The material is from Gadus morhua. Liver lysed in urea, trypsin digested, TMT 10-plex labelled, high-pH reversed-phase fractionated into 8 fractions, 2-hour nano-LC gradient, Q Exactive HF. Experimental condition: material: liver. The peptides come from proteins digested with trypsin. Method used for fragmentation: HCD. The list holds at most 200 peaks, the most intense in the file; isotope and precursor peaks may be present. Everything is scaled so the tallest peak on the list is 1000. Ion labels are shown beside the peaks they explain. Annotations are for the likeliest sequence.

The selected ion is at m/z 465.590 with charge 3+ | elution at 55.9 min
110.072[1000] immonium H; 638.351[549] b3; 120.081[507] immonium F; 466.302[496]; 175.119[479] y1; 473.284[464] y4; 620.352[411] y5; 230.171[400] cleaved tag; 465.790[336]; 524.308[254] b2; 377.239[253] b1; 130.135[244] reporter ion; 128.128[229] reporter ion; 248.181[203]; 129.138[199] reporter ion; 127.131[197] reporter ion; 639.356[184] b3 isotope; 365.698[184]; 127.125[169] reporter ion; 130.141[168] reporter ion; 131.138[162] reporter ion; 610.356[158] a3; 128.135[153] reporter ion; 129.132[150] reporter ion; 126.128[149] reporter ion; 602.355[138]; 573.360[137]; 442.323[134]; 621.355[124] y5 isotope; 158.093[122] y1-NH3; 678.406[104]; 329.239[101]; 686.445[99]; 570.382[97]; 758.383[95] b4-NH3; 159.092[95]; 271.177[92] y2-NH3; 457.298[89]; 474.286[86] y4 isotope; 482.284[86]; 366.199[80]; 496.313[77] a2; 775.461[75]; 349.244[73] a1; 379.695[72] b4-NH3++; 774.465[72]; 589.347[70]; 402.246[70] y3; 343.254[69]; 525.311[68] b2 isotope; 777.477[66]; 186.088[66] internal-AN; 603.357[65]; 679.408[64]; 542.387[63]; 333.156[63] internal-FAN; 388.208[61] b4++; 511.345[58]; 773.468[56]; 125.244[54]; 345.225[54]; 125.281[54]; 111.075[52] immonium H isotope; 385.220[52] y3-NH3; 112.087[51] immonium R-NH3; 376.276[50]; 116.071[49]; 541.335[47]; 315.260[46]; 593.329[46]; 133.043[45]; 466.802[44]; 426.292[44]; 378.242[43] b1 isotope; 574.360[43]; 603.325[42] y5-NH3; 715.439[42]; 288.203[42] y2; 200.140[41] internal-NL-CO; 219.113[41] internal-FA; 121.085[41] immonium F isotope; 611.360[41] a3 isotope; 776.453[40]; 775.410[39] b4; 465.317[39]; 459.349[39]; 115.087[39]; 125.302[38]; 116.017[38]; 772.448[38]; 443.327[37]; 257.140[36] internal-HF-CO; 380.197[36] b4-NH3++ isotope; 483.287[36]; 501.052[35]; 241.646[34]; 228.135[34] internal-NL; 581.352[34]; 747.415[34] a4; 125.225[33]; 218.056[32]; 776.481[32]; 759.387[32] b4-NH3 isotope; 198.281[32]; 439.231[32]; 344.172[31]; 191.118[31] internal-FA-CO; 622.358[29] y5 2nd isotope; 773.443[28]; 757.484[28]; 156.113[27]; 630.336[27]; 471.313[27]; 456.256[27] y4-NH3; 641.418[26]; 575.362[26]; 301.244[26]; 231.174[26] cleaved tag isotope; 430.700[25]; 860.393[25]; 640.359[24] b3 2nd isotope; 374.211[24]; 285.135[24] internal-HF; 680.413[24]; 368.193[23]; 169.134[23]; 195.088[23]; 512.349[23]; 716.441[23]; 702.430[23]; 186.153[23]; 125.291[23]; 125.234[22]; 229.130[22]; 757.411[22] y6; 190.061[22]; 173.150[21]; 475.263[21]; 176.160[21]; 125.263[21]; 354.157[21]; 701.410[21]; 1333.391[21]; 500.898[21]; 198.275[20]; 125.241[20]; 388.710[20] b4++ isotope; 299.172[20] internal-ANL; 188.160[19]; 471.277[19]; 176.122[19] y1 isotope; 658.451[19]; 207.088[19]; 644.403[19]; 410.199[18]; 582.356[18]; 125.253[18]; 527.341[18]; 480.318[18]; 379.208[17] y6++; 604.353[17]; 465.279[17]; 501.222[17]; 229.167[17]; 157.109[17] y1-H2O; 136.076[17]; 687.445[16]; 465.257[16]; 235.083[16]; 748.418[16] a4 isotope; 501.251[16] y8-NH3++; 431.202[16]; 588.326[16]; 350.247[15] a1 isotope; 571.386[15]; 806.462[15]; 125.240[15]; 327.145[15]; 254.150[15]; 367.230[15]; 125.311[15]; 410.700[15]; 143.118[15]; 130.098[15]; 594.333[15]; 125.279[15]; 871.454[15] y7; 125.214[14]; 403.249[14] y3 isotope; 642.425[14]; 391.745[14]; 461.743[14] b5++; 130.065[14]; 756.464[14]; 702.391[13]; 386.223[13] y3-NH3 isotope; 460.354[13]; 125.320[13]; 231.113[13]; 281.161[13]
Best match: (tmt)-FFNHFANLR
Certainty: very strong, 99%
PTMs: a TMT 6/10/11-plex tag on the N-terminus; Chemical formula: C64[13C]4H96N17[15N]O14; Explained intensity: 60%; Backbone bonds with an ion: 8 of 8; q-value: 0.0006; Protein: NADH dehydrogenase [ubiquinone] 1 alpha subcomplex subunit 9, mitochondrial (ndufa9a, A0A8C5C5B9); Residues: 219-227; Protein's organism: Gadus morhua; Residues whose order the peaks leave open: none
Apparently also in the isolation window: (tmt)-VLC(cam)LPVHGLR, charge 3, m/z 464.95; its peaks: y3 345.23, b2 442.32, y4 482.28, y5 581.35, b3 602.36, y6 678.41, b4 715.44